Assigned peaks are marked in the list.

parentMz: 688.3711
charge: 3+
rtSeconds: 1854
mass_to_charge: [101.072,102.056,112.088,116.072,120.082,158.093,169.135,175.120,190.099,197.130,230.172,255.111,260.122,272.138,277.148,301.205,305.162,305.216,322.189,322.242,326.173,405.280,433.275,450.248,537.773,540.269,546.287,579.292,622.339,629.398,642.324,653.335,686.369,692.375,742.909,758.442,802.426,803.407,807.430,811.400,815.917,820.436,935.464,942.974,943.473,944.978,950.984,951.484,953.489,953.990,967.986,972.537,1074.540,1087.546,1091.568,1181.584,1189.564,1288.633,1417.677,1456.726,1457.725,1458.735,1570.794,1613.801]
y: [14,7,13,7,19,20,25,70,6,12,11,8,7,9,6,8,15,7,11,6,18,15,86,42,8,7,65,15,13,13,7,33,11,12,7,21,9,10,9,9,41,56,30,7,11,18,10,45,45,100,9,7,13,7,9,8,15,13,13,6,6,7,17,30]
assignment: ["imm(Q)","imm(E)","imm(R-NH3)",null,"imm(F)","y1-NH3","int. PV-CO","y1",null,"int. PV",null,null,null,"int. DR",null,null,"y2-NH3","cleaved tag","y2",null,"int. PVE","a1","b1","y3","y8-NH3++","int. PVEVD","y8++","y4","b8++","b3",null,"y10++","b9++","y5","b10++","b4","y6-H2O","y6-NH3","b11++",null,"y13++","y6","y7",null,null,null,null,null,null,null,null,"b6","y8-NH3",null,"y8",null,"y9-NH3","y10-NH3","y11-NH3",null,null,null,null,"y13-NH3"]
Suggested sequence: (tmtpro)-QPVEVDRDQLEQFR (very high, 99%)
Modified residues: a TMTpro tag on the N-terminus
Molecular formula: C83[13C]7H144N24[15N]2O29
Calculated mass: 2062.0768 Da
Precursor mass error: +7.1 ppm
Matched intensity: 69%
Bonds covered: 11 of 13
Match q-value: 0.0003
Protein match: Carbonic anhydrase 5B, mitochondrial (Ca5b, Q9QZA0)
Protein positions: 250-263
Order taken from the database: P2-V3, V5-D6

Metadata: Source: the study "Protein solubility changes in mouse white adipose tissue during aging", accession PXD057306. This one is from Mus musculus. The sample: run type: fraction series; material: white adipose tissue; fraction: basic pH reverse phase fraction 19. Enzyme: trypsin. Fragment spectra were generated by HCD and measured on Q Exactive HF.